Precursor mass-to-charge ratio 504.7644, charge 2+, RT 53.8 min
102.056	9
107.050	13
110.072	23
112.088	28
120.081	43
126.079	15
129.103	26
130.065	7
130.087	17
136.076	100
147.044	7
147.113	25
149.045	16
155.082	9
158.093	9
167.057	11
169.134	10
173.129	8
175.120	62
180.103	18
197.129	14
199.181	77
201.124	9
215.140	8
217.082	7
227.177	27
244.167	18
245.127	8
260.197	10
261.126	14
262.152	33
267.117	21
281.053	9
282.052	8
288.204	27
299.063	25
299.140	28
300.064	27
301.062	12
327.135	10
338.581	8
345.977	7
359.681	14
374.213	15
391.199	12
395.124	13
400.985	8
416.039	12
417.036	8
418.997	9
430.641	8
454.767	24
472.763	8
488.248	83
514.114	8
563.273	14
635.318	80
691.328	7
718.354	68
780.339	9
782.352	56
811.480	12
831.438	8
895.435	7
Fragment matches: 102.056 [imm. E], 112.088 [imm. R-NH3], 120.081 [imm. F], 158.093 [y1-NH3], 175.120 [y1], 199.181 [a2], 227.177 [b2], 245.127 [y2-NH3], 262.152 [y2], 374.213 [b3], 391.199 [y3], 472.763 [prec-CH4SO²⁺], 488.248 [y4], 635.318 [y5], 718.354 [y6-CH4SO], 782.352 [y6], 831.438 [y7-CH4SO], 895.435 [y7]
Rank 1: LLM[Oxidation]FPESR, 99%
PTMs: oxidation on M3; Intensity explained: 47%; Backbone bonds with an ion: 7 of 7; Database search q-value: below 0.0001; Source protein: Exocyst complex component 8 (EXOC8, Q8IYI6); Taxon: Homo sapiens; Measured neutral mass: 1007.514 Da; Order not shown by the fragments: none

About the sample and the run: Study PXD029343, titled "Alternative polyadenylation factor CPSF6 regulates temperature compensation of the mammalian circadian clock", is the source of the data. Material from Homo sapiens was analysed. Experimental condition: strain: U-2 OS; material: cells. Proteins were proteolysed with trypsin. Instrument and fragmentation method: Q Exactive HF, HCD.